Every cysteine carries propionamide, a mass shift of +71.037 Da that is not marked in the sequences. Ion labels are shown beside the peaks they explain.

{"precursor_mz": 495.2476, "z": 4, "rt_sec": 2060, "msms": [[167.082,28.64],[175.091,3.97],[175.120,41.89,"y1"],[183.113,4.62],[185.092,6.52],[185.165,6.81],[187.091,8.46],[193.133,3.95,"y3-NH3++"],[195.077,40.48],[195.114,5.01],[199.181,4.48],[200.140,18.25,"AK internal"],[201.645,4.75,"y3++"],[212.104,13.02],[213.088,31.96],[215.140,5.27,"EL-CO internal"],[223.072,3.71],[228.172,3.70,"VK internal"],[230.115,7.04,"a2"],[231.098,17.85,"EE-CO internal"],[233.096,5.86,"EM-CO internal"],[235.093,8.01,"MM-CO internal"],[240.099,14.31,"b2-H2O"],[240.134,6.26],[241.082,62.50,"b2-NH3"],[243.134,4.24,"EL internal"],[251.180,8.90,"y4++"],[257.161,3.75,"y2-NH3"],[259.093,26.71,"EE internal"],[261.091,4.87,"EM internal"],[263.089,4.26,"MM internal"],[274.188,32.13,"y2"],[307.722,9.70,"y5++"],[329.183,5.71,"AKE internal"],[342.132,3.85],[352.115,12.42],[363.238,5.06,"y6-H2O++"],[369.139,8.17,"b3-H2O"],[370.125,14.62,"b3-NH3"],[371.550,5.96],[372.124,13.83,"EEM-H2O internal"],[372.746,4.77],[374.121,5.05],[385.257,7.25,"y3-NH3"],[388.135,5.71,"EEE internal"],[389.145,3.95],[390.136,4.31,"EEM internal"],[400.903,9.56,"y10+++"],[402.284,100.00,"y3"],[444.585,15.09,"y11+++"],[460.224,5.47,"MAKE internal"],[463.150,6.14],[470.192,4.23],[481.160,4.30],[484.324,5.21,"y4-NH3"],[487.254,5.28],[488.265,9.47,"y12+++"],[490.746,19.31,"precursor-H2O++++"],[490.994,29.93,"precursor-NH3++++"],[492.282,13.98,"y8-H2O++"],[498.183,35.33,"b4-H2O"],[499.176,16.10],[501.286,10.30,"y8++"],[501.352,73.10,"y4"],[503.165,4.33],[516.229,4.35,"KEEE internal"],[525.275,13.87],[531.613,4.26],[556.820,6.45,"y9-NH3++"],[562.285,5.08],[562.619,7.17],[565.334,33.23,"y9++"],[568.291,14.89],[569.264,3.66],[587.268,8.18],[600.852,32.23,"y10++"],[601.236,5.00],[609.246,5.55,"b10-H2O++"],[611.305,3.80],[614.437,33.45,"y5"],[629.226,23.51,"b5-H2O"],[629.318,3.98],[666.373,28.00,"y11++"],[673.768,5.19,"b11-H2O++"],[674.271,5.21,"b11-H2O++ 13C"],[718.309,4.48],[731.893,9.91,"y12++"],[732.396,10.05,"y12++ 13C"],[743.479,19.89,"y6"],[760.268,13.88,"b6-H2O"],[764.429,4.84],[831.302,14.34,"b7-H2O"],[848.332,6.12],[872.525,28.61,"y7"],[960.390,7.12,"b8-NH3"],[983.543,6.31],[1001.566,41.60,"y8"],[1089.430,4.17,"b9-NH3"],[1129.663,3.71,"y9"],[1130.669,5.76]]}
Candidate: QEEEMMAKEEELVKVR, very high
Calculated mass: 1976.9547 Da; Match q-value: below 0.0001; Measured neutral mass: 1976.961 Da

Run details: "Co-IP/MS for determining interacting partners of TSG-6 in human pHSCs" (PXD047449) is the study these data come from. Material from Homo sapiens was analysed. Conditions of this sample: material: primary hepatic stellate cells; treatment: vehicle (PBS); time: 2 h; extract: anti-His tag co-immunoprecipitation. The protein sample was treated with trypsin for digestion. The spectra come from Orbitrap Fusion, and fragmentation was by HCD.